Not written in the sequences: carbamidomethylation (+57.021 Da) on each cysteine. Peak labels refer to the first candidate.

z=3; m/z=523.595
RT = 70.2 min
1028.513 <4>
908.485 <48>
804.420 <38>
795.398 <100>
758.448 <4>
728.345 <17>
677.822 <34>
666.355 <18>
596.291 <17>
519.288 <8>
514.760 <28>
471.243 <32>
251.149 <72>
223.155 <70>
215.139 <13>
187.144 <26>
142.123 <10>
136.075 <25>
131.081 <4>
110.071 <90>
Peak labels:
y5: 519.288
y8: 804.420
y9(2+): 471.243
y10: 1028.513
y10(2+): 514.760
y11(2+): 596.291
y12(2+): 677.822
y13(2+): 728.345
b2: 215.139
a2: 187.144
imm(H): 110.071
imm(Y): 136.075
Suggested sequence: LTYYSHGEVAATTR, confident, 99%
Modified residues: none
Elemental formula: C69H105N19O23
Backbone bonds with an ion: 7 of 13
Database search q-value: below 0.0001
Measured neutral mass: 1567.763 Da
Residues whose order the peaks leave open: G7-V9, A10-R14

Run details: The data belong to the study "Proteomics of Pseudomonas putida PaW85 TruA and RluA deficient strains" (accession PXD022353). Source species: Pseudomonas putida KT2440. Experimental condition: strain: PaW85 (KT2440 isogenic); material: whole cells; genotype: truA deletion; medium: M9 glucose + casamino acids; time: mid-log phase. Protease: trypsin. The instrument in this experiment was LTQ Orbitrap XL.